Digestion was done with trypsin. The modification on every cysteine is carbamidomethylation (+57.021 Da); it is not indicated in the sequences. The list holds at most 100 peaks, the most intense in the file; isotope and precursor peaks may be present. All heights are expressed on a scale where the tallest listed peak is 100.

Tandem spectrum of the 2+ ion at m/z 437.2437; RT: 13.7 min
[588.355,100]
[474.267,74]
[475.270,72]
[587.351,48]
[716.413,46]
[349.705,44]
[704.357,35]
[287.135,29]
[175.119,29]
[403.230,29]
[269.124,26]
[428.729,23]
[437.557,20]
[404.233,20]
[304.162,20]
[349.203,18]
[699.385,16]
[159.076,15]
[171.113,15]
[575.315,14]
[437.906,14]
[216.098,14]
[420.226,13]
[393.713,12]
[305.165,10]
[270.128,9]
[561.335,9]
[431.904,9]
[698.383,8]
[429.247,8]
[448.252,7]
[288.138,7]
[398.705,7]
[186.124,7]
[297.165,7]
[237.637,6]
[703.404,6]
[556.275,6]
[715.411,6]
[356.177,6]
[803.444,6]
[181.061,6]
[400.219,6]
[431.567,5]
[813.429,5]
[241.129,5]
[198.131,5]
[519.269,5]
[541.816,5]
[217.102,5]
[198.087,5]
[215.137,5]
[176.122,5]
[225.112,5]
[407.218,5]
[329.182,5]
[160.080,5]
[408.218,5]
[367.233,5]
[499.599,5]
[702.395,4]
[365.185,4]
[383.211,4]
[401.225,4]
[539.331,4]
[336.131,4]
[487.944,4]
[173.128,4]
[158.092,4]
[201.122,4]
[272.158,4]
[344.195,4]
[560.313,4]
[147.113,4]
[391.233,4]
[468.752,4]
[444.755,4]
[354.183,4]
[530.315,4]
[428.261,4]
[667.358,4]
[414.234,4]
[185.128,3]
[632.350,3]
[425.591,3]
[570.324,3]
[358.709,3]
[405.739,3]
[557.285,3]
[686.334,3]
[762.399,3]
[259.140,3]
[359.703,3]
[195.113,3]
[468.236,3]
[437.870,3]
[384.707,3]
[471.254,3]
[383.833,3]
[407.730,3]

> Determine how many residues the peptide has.
8 residues in total.

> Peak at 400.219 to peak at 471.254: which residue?
Between the peaks lies a gap of 71.035, matching alanine (A), for which the residue mass is 71.037.

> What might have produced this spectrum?
ASQLAVER
Confidence: 99%

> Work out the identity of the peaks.
474.27 → y4
587.35 → y5
287.14 → b3
175.12 → y1
403.23 → y3
269.12 → b3-H2O
428.73 → p-NH3++
304.16 → y2
349.20 → y6-H2O++
159.08 → b2
270.13 → b3-H2O iso1
698.38 → y6-NH3
288.14 → b3 iso1
237.64 → y4++
715.41 → y6
400.22 → b4
176.12 → y1 iso1
329.18 → internal SQL
160.08 → b2 iso1
158.09 → y1-NH3
570.32 → b6
259.14 → a3
471.25 → b5